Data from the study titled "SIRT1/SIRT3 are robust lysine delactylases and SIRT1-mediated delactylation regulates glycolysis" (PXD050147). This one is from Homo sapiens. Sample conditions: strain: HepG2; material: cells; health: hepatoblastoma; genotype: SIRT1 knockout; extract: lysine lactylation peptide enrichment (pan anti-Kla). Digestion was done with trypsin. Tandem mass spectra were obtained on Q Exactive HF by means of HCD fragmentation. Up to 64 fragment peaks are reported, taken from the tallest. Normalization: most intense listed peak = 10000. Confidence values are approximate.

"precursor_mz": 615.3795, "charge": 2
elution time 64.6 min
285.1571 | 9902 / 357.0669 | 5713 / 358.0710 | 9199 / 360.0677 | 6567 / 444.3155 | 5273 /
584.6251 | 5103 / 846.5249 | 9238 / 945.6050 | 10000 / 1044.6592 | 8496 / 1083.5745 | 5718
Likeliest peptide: GQVVTK(+72.02)TALLK
P(correct): 40%
Other possibilities: -
Precursor neutral mass: 1228.744 Da
What each peak is: 444.3155 is y4+; 846.5249 is y7+; 1044.6592 is y9+; 285.1571 is b3+